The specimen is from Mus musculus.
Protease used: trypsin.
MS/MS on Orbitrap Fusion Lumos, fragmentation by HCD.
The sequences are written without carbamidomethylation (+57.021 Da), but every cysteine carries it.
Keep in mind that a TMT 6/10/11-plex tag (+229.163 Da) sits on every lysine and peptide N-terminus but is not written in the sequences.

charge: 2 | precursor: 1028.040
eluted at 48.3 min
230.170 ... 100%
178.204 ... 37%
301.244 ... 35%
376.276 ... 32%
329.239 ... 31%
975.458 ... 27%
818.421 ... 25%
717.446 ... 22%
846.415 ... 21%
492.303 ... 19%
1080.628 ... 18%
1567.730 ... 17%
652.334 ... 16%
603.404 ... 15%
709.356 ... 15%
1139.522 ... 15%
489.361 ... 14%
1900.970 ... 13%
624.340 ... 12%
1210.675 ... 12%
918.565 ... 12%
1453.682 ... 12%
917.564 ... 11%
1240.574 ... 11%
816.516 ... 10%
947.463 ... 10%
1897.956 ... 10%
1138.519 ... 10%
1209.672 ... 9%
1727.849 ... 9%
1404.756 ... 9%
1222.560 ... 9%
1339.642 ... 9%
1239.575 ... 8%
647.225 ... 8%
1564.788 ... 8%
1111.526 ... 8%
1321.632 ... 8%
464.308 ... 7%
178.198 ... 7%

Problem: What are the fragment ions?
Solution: 376.28 y1, 489.36 y2, 603.40 y3, 717.45 y4, 816.52 y5, 917.56 y6, 1080.63 y7, 1209.67 y8, 329.24 b1, 492.30 b2, 652.33 b3, 709.36 b4, 846.42 b5, 975.46 b6, 1138.52 b7, 1239.58 b8, 301.24 a1, 464.31 a2, 624.34 a3, 818.42 a5, 947.46 a6, 230.17 tag ion, 918.57 y6 iso1, 1210.68 y8 iso1, 1240.57 b8 iso1

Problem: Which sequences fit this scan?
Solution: VYCGHEYTVNNLK [0.99]